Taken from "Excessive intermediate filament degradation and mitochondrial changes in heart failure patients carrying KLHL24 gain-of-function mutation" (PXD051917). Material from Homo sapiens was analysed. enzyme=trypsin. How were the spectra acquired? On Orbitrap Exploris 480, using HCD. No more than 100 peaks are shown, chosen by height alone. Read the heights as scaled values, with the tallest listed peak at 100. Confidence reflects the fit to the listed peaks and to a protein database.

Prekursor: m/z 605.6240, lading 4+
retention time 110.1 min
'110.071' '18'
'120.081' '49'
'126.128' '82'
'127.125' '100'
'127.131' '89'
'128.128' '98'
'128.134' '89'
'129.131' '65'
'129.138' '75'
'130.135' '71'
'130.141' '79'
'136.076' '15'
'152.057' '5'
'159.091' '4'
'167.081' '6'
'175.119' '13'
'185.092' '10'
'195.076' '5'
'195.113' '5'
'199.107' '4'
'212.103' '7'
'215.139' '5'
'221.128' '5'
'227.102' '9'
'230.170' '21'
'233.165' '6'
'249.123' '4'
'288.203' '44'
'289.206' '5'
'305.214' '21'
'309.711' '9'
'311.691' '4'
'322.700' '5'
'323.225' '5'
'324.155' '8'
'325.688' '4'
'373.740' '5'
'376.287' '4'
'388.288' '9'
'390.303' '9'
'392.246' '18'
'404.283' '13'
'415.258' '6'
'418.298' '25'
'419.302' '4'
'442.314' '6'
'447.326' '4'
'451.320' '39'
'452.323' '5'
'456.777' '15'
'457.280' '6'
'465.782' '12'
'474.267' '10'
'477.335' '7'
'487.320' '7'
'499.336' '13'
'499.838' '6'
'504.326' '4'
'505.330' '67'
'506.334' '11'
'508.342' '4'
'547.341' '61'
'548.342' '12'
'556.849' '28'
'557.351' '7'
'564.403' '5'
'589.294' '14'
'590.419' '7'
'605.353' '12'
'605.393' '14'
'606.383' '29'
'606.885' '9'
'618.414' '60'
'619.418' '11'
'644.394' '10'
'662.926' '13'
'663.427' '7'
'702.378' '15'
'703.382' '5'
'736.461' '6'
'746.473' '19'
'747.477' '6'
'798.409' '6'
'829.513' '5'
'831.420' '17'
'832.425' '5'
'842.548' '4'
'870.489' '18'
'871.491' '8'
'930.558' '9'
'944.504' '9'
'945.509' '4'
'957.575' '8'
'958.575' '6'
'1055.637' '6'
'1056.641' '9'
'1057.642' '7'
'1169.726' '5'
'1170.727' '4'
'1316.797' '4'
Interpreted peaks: 451.320 y1, 442.314 y2^2, 499.336 y3^2, 556.849 y4^2, 662.926 y6^2, 736.461 y7^2, 392.246 b1, 505.330 b2, 618.414 b3, 746.473 b4, 487.320 b2-H2O, 829.513 b5-H2O, 930.558 b6-H2O, 477.335 a2, 590.419 a3, 120.081 imm F, 305.214 cleaved tag, 126.128 tag reporter, 127.125 tag reporter, 127.131 tag reporter, 128.128 tag reporter, 128.134 tag reporter, 129.131 tag reporter, 129.138 tag reporter, 130.135 tag reporter, 130.141 tag reporter, 452.323 y1 M+1, 499.838 y3^2 M+1, 506.334 b2 M+1, 557.351 y4^2 M+1, 619.418 b3 M+1, 663.427 y6^2 M+1, 747.477 b4 M+1
Candidates, best first:
1. [+304.2071]-SLLQTTFLVDNK[+304.2071]K[+304.2071] (high, 99%)
Mods: a TMTpro tag on the N-terminus, a TMTpro tag on K12 and a TMTpro tag on K13; Formula: C92[13C]21H190N20[15N]6O30; Share of listed intensity explained: 64%; Backbone bonds with an ion: 10 of 12; Protein match: N-alpha-acetyltransferase 35, NatC auxiliary subunit (NAA35, Q5VZE5); Residues: 369-381; Neutral mass: 2418.467 Da; Stretches of unproven order: L8-V9
Probable co-eluting peptide: [+304.2071]-IEPPEIELDADLR, 3+, precursor 605.33. Ions: 175.119 y1, 288.203 y2, 474.267 y4, 547.341 b2, 589.294 y5, 644.394 b3, 702.378 y6, 831.420 y7, 870.489 b5, 944.504 y8